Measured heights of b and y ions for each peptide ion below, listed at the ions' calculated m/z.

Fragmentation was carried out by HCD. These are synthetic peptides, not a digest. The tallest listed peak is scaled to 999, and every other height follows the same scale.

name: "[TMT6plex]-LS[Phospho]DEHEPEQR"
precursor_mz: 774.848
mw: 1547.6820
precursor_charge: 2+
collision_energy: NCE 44
ions:
  175.12: 679  # y1
  303.18: 919  # y2
  343.25: 270  # b1
  529.27: 999  # y4
  658.32: 110  # y5
  795.37: 190  # y6
  924.42: 300  # y7

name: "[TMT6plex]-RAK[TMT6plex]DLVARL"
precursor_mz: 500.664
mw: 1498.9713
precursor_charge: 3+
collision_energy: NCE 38
ions:
  132.10: 46  # y1
  288.20: 23  # y2
  359.24: 23  # y3
  386.27: 70  # b1
  407.79: 46  # b3^2
  458.31: 325  # y4
  465.30: 999  # b4^2
  521.84: 70  # b5^2
  522.34: 70  # y7^2
  557.86: 186  # y8^2
  571.39: 511  # y5
  606.90: 256  # b7^2
  686.42: 46  # y6

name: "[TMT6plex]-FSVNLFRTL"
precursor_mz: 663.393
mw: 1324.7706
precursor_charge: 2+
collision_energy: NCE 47
ions:
  132.10: 60  # y1
  233.15: 70  # y2
  377.24: 310  # b1
  389.25: 70  # y3
  464.27: 579  # b2
  536.32: 90  # y4
  547.32: 30  # b7^2
  563.34: 450  # b3
  677.38: 999  # b4
  763.45: 60  # y6
  790.47: 170  # b5
  862.51: 30  # y7
  937.53: 40  # b6
  949.55: 60  # y8

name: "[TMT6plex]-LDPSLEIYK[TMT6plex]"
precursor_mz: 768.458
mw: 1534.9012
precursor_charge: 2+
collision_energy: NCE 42
ions:
  343.25: 330  # b1
  376.28: 410  # y1
  458.28: 999  # b2
  539.34: 250  # y2
  555.33: 20  # b3
  642.37: 80  # b4
  652.42: 120  # y3
  755.45: 40  # b5
  781.47: 50  # y4
  884.49: 130  # b6
  894.55: 20  # y5
  981.58: 20  # y6
  997.58: 30  # b7
  1078.63: 100  # y7
  1160.64: 10  # b8

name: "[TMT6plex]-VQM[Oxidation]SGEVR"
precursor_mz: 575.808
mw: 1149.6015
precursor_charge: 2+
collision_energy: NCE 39
ions:
  175.12: 999  # y1
  274.19: 769  # y2
  329.24: 500  # b1
  403.23: 30  # y3
  457.30: 310  # b2
  460.25: 200  # y4
  547.28: 160  # y5
  604.33: 70  # b3
  691.36: 40  # b4
  694.32: 30  # y6
  748.39: 60  # b5
  822.38: 60  # y7
  877.43: 200  # b6
  976.50: 60  # b7

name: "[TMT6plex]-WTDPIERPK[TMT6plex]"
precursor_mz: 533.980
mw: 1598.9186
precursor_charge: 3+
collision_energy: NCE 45
ions:
  237.17: 40  # y2^2
  315.22: 90  # y3^2
  376.28: 270  # y1
  379.74: 20  # y4^2
  416.25: 240  # b1
  436.28: 20  # y5^2
  473.33: 789  # y2
  484.81: 689  # y6^2
  517.30: 160  # b2
  542.32: 20  # y7^2
  592.85: 10  # y8^2
  629.43: 30  # y3
  632.32: 999  # b3
  729.38: 70  # b4
  758.47: 30  # y4
  842.46: 40  # b5
  871.56: 20  # y5
  968.61: 150  # y6
  971.50: 20  # b6
  1083.64: 10  # y7
  1184.68: 30  # y8

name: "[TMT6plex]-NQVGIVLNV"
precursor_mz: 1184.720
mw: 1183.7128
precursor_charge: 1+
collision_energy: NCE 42
ions:
  344.21: 779  # b1
  444.28: 579  # y4
  472.27: 999  # b2
  571.34: 370  # b3
  628.36: 839  # b4
  713.46: 260  # y7
  741.45: 210  # b5
  840.51: 40  # b6